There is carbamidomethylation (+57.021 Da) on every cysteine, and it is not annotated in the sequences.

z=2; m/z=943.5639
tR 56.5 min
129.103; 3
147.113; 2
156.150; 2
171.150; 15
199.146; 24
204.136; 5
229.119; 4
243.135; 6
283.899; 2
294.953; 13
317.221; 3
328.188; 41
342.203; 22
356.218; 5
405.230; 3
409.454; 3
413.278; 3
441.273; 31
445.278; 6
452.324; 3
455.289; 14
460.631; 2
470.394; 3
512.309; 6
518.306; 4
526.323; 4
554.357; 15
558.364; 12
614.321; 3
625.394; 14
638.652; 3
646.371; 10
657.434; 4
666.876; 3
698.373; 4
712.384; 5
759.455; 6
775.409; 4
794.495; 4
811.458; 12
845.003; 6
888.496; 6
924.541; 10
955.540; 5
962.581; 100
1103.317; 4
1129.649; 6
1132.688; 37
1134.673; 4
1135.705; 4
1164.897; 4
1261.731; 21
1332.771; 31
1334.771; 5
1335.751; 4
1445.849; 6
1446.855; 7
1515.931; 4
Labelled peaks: y1 +K (147.11), y2 +G (204.14), y3 +L (317.22), y4 +Q (445.28), y5 +I (558.36), y6 +V (657.43), y7 +H (794.50), y9 +PA (962.58), y11 +GI (1132.69), y12 +E (1261.73), y13 +A (1332.77), y14 +L (1445.85), b2 +VV (199.15), b3 +E (328.19), b4 +L (441.27), b5 +L (554.36), b6 +A (625.39), b8 +EG (811.46), b9 +I (924.54), y1-H2O (129.10), a2 (171.15), a4 (413.28), internal VE (229.12), internal EL (243.14), internal VEL (342.20), internal ELL (356.22), internal VELL (455.29), internal PAHVIQ (646.37), y14 M+1 (1446.86)
Sequence: VVELLAEGIPAHVIQLGK
P(correct): 0.99
PTMs: none | Formula: C87H148N22O24 | Calculated mass: 1885.1037 Da | Mass error: +5.1 ppm | Backbone bonds with an ion: 15 of 17 | Organism: Homo sapiens | Measured neutral mass: 1885.113 Da

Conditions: The sample was taken from Homo sapiens. Enzymatic digestion was performed using trypsin. Fragmentation type: HCD.